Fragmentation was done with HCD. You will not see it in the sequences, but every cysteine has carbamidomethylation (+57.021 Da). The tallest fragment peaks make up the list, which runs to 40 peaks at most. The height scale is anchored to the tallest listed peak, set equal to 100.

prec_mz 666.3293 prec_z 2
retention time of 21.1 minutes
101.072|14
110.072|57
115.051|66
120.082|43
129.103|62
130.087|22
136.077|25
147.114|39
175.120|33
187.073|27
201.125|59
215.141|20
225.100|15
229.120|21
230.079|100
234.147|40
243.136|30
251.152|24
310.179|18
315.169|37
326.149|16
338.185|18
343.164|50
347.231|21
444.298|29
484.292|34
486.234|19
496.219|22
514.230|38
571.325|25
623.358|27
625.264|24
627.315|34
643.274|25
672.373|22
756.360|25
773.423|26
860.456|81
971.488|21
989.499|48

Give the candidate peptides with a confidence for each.
[Carbamyl]-ADLESTTSHISK 99%

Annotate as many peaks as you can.
m/z 230.079: b2
m/z 860.456: y8
m/z 115.051: b1
m/z 129.103: y1-H2O
m/z 201.125: int(IS)
m/z 110.072: immonium H
m/z 343.164: b3
m/z 989.499: y9
m/z 234.147: y2
m/z 147.114: y1
m/z 315.169: a3
m/z 484.292: y4
m/z 243.136: int(LE)
m/z 773.423: y7
m/z 571.325: y5
m/z 251.152: int(HI)
m/z 130.087: y1-NH3
m/z 672.373: y6
m/z 971.488: y9-H2O
m/z 229.120: int(DL)
m/z 347.231: y3
m/z 215.141: int(LE-CO)
m/z 338.185: int(SHI)
m/z 326.149: int(TSH)
m/z 225.100: int(SH)

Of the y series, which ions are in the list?
y1, y2, y3, y4, y5, y6, y7, y8 and y9.

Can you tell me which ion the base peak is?
m/z 230.079, ion b2, the first 2 residues (AD), charge 1+.